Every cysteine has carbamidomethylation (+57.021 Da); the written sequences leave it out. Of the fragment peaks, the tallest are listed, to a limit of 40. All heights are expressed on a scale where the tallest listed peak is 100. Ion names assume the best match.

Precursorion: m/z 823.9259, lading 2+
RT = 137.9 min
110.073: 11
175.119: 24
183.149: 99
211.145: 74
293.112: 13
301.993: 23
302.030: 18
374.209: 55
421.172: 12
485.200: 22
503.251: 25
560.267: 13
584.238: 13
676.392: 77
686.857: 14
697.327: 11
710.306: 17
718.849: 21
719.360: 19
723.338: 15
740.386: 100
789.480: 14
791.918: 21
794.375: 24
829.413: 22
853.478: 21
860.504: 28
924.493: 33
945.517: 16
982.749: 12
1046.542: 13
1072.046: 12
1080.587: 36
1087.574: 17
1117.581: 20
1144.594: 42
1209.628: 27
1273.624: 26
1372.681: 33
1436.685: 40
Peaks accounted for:
175.12	y1 +R
740.39	y6
853.48	y7 +L
1087.57	y9 +YA
1144.59	y10 +G
1273.62	y11 +E
1436.69	y12 +Y
718.85	y12 2+
211.15	b2 +PI
374.21	b3 +Y
503.25	b4 +E
560.27	b5 +G
723.34	b6 +Y
794.38	b7 +A
676.39	y6-CH4SO
789.48	y7-CH4SO
686.86	y12-CH4SO 2+
183.15	a2
293.11	internal YE
421.17	internal EGYA
110.07	imm(H)
Candidate sequences:
#1 PIYEGYALPHAIM(ox)R (80%)
#2 PIYEGYALP(ox)HAIMR (15%)
Positional isomers that this scan does not fully resolve.
Observed mass: 1645.837 Da

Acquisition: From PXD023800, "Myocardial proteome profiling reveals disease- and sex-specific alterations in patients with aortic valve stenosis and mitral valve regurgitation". Origin (species): Homo sapiens. Conditions of this sample: run type: pooled QC; method: Q Exactive HF-X, label-free data-dependent acquisition, unfractionated. Proteins were digested with trypsin. The data were collected using HCD fragmentation.